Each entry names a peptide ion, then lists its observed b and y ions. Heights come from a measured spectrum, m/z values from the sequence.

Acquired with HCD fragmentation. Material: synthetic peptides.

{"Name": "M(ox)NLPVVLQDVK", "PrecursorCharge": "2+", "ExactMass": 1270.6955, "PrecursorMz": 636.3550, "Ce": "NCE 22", "mz_values": [147.11, 246.18, 262.09, 361.21, 375.17, 449.27, 489.27, 505.82, 571.29, 602.35, 670.36, 701.42, 783.44, 800.49, 897.54, 1010.62, 1026.53, 1124.67], "intensity_values": [20, 30, 450, 30, 619, 40, 40, 30, 30, 80, 30, 70, 20, 20, 999, 80, 10, 10], "label": ["y1", "y2", "b2", "y3", "b3", "y8++", "y4", "y9++", "b5", "y5", "b6", "y6", "b7", "y7", "y8", "y9", "b9", "y10"]}

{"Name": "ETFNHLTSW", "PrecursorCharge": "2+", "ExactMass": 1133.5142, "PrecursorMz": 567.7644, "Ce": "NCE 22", "mz_values": [205.10, 231.10, 292.13, 393.18, 452.72, 465.72, 503.24, 506.26, 629.27, 643.32, 742.35, 757.36, 843.40, 904.43, 930.43, 1005.48], "intensity_values": [859, 90, 999, 80, 30, 20, 30, 20, 40, 40, 120, 60, 460, 210, 350, 30], "label": ["y1", "b2", "y2", "y3", "y7++", "b8++", "y8++", "y4", "b5", "y5", "b6", "y6", "b7", "y7", "b8", "y8"]}

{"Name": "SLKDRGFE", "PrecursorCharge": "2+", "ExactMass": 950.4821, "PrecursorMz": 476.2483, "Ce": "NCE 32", "mz_values": [148.06, 201.12, 295.13, 376.19, 402.72, 432.73, 444.25, 508.25, 623.28, 657.37, 751.37, 804.44, 864.46], "intensity_values": [80, 80, 10, 310, 20, 140, 20, 110, 460, 20, 999, 30, 30], "label": ["y1", "b2", "y2", "y6++", "b7++", "y7++", "b4", "y4", "y5", "b6", "y6", "b7", "y7"]}